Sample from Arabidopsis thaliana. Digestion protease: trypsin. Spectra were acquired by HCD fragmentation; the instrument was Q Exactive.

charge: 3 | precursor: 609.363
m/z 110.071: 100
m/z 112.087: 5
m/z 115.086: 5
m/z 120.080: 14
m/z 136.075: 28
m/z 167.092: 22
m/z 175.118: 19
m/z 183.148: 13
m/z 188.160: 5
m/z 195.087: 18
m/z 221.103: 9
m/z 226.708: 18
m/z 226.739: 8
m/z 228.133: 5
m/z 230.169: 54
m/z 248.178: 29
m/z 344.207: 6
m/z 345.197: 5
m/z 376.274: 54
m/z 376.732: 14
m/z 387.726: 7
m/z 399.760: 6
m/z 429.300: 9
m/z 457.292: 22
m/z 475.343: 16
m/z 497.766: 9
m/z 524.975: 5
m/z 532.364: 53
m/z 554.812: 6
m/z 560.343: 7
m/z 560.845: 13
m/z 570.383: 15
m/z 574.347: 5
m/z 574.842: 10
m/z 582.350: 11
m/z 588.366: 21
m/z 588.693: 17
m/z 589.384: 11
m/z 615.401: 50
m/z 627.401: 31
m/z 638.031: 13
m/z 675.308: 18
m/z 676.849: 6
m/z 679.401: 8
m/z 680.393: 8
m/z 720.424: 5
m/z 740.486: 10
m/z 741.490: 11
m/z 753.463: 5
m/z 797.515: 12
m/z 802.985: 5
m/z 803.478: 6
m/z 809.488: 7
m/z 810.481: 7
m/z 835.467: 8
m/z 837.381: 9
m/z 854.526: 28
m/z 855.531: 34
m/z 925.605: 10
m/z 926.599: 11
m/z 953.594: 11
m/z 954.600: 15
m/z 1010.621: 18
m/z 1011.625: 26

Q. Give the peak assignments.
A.
- y1+, 376.274
- y2+, 475.343
- y3+, 532.364
- y4+, 679.401
- b2+, 344.207
- b3+, 457.292
- b4+, 570.383
- b5+, 627.401
- b6+, 740.486
- b7+, 797.515
- b8+, 854.526
- b9+, 953.594
- b10+, 1010.621
- b11++, 574.347
- y4-CH4SO+, 615.401
- y6-CH4SO+, 809.488
- a3+, 429.300
- a9+, 925.605
- internal-GLG, 228.133
- Imm-H, 110.071
- tag ion, 230.169
- a9+ isotope, 926.599

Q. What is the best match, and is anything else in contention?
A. [TMT6plex]-GGILGLGGVGHM[Oxidation]GVK[TMT6plex]
Match confidence: 0.99
Alternatives: none close

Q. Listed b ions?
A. b2, b3, b4, b5, b6, b7, b8, b9, b10 and b11.